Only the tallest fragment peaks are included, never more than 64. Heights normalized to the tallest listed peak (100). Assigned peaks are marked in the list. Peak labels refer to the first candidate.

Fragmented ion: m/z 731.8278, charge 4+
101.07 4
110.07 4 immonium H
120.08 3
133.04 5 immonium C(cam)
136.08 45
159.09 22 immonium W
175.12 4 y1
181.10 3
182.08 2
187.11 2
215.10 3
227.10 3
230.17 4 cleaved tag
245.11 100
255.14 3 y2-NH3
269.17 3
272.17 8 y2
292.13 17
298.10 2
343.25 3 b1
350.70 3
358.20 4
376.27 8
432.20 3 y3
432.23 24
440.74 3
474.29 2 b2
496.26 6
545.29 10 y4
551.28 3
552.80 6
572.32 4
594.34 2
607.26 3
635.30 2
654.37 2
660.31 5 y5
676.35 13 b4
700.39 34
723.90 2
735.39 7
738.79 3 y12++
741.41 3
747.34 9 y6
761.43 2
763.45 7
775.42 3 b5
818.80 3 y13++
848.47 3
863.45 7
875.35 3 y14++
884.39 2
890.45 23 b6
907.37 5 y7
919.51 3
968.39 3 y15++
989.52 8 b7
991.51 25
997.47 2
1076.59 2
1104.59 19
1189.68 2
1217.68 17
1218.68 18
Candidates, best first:
1. (+229.16)-LMSDVDVWLC(+57.02)HNC(+57.02)GTC(+57.02)SDLC(+57.02)PR | 99%
PTMs: a TMT 6/10/11-plex tag on the N-terminus, carbamidomethylation on C10, carbamidomethylation on C13, carbamidomethylation on C16 and carbamidomethylation on C20
Chemical formula: C117[13C]4H191N34[15N]O39S5
Error: +2.5 ppm
Bonds covered: 16 of 21
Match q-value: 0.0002
Protein's organism: Oceanidesulfovibrio marinus
Precursor neutral mass: 2923.282 Da
Order taken from the database: S3-D4, H11-T15

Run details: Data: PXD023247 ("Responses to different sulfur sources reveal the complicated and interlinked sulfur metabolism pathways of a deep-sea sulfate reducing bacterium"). The sample was prepared from Oceanidesulfovibrio marinus. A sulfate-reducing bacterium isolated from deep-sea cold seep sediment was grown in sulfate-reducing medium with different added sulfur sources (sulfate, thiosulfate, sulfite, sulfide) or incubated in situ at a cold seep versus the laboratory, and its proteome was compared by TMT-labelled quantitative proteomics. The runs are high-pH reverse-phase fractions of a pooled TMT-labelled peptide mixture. Experimental condition: run type: fraction series; strain: CS1; material: cells. Proteolysis was carried out with trypsin. The mass spectrometer used was Q Exactive Plus, with HCD as the fragmentation method.